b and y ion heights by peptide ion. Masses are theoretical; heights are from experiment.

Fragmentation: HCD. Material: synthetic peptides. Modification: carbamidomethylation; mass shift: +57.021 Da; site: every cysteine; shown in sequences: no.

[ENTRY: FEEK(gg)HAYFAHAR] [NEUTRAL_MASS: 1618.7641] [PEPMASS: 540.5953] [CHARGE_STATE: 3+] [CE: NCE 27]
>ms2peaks
175.119 14 y1
277.118 36 b2
382.696 8 y6++
383.215 29 y3
393.182 7 b5++
406.161 10 b3
418.214 15 y7++
428.701 10 b6++
454.252 40 y4
486.744 33 y8++
510.233 18 b7++
601.320 55 y5
607.812 30 y9++
672.334 100 y10++
736.855 89 y11++
764.384 37 y6
835.421 24 y7
856.395 11 b6
972.480 21 y8
END

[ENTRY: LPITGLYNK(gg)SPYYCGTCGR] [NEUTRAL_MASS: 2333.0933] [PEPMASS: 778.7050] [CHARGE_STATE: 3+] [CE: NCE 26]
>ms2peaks
175.119 1 y1
211.144 30 b2
232.140 3 y2
324.228 10 b3
355.639 2 y6++
392.171 5 y3
425.276 10 b4
437.171 3 y7++
482.297 11 b5
493.219 3 y4
518.702 2 y8++
550.240 24 y5
557.816 4 b9++
567.229 65 y9++
595.381 11 b6
601.332 11 b10++
610.745 10 y10++
710.271 42 y6
731.390 6 b12++
731.814 4 y11++
758.445 9 b7
788.835 8 y12++
812.922 6 b13++
870.367 10 y13++
872.488 8 b8
873.334 48 y7
892.937 2 b14++
926.909 4 y14++
955.420 13 y15++
1005.943 29 y16++
1036.397 13 y8
1062.485 14 y17++
1111.012 6 y18++
1114.625 7 b9
1133.450 100 y9
1201.658 17 b10
1220.482 23 y10
END

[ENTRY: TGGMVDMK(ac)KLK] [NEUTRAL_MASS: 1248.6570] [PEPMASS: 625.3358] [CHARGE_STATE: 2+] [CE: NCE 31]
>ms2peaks
147.113 18 y1
159.076 21 b2
216.098 75 b3
260.197 13 y2
347.138 30 b4
388.292 17 y3
402.736 3 y6++
446.207 9 b5
452.270 16 y7++
517.790 16 y8++
546.301 44 y9++
558.397 14 y4
561.234 6 b6
574.812 42 y10++
689.438 34 y5
692.274 1 b7
804.465 100 y6
862.380 4 b8
903.533 79 y7
990.475 3 b9
1034.574 11 y8
1091.595 20 y9
1103.559 9 b10
1148.617 8 y10
END

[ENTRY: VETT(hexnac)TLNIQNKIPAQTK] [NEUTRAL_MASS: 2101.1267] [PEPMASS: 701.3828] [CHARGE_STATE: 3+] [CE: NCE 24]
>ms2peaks
229.118 73 b2
330.166 13 b3
544.309 67 y5
627.862 6 y11++
684.404 14 y12++
734.928 15 y13++
828.446 11 b13++
886.991 20 y14++
937.515 100 y15++
1002.036 12 y16++
1254.716 3 y11
1367.801 3 y12
END

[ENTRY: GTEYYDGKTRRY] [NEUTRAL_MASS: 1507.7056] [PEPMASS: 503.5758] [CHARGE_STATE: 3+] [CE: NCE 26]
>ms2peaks
159.076 39 b2
288.119 8 b3
390.727 33 y6++
448.241 17 y7++
529.773 56 y8++
611.304 88 y9++
675.826 100 y10++
END

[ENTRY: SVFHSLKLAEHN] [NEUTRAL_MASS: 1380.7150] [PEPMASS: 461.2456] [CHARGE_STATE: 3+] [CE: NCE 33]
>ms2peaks
133.061 18 y1
187.108 49 b2
270.120 56 y2
292.145 8 y5++
334.176 1 b3
356.193 8 y6++
399.162 17 y3
400.227 1 b7++
456.251 16 y8++
470.199 55 y4
471.235 9 b4
524.780 75 y9++
556.809 3 b10++
558.267 16 b5
583.283 43 y5
598.315 100 y10++
625.338 4 b11++
647.849 6 y11++
671.351 8 b6
711.378 19 y6
799.446 4 b7
824.462 13 y7
911.495 49 y8
1048.553 1 y9
END

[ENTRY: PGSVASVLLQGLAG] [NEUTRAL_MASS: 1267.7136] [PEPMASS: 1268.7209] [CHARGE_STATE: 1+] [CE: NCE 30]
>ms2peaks
155.081 6 b2
242.114 20 b3
341.182 36 b4
412.219 86 b5
499.251 49 b6
558.325 7 y6
598.320 67 b7
711.404 100 b8
824.488 46 b9
952.546 27 b10
1009.568 24 b11
1122.652 17 b12
1193.689 11 b13
END